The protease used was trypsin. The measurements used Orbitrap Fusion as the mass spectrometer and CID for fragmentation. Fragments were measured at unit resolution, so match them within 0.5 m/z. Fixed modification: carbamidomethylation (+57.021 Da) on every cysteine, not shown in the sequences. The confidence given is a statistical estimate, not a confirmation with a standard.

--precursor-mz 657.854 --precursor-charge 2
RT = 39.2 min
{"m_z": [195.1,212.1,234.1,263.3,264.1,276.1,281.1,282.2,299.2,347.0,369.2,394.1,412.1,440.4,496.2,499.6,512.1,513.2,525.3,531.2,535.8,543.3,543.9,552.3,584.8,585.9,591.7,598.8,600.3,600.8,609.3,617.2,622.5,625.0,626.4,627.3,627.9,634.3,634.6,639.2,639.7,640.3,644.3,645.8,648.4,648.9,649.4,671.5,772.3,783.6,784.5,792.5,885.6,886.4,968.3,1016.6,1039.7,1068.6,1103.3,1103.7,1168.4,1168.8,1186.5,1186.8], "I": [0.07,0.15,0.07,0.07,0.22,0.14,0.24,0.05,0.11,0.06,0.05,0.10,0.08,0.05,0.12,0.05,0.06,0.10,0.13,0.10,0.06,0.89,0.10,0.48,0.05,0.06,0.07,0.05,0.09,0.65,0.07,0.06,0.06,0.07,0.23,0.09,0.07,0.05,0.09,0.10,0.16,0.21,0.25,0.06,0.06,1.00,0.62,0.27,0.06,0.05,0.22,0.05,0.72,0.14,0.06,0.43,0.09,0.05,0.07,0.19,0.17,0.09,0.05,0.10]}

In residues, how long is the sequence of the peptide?
12 residues long.

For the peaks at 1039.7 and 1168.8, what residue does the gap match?
Observed difference: 129.1. Matching residue: glutamate (E). Residue mass: 129.0.

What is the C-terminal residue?
It is lysine (K).

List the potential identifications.
NPSMTLKPVAEK, probability 0.99

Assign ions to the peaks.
{"195.1": "b2-NH3", "212.1": "b2", "276.1": "y2", "281.1": "b3-H2O", "299.2": "b3", "412.1": "b4-H2O", "513.2": "b5-H2O", "525.3": "y5-H2O", "531.2": "b5", "543.3": "y5", "552.3": "y10^2", "600.8": "y11^2", "626.4": "b6-H2O", "644.3": "b6", "648.9": "precursor-H2O^2", "671.5": "y6", "784.5": "y7", "885.6": "y8", "886.4": "y8+i", "1016.6": "y9", "1039.7": "b10", "1103.7": "y10", "1168.8": "b11"}

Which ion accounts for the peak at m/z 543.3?
The m/z 543.3 peak is y5, meaning the last 5 residues (PVAEK), charge 1+.

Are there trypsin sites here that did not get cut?
None were missed.

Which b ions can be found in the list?
b2, b3, b5, b6, b10 and b11.

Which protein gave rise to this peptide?
Multifunctional fusion protein (AB1Y20_019795, A0AB34JV15), residues 72 to 83.